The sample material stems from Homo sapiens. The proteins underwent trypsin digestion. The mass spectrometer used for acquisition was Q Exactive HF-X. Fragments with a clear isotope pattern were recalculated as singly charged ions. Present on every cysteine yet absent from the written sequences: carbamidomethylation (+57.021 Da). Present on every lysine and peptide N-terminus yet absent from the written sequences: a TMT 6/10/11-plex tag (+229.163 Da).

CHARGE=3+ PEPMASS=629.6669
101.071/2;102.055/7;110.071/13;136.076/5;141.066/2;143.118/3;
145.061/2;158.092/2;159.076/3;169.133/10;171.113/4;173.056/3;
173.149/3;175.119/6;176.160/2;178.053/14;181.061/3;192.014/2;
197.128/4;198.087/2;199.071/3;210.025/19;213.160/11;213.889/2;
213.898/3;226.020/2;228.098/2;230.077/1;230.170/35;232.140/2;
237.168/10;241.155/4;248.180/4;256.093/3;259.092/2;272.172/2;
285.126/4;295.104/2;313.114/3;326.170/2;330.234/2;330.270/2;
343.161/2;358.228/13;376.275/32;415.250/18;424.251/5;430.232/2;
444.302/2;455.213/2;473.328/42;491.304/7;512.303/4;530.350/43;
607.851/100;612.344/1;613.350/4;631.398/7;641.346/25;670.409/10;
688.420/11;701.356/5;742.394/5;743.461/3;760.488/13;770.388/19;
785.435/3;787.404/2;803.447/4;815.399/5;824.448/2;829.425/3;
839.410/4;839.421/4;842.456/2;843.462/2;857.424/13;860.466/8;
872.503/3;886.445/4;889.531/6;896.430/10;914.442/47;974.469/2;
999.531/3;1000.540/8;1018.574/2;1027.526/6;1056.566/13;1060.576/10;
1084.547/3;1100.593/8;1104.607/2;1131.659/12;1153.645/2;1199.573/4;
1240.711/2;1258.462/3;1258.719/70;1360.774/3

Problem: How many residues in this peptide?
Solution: Peptide length = 15 residues.

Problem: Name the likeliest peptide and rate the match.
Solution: QGPEESGLGDGTGPK
Certainty: secure
Runners-up: none

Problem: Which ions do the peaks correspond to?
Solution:
101.071	immonium Q
102.055	immonium E
141.066	int. GT-H2O
143.118	int. GL-CO
145.061	int. SG
159.076	int. GT
171.113	int. GL
173.056	int. GD
230.077	int. GDG
230.170	whole tag
237.168	y2++
259.092	int. EE
330.234	a1
343.161	int. GLGD
358.228	b1
376.275	y1
415.250	b2
473.328	y2
512.303	b3
530.350	y3
613.350	a4
631.398	y4
641.346	b4
670.409	y5-H2O
688.420	y5
742.394	a5
770.388	b5
785.435	y6-H2O
803.447	y6
829.425	a6
839.410	b6-H2O
842.456	y7-H2O
843.462	y7-H2O iso1
857.424	b6
860.466	y7
886.445	a7
896.430	b7-H2O
914.442	b7
999.531	a8
1027.526	b8
1084.547	b9
1199.573	b10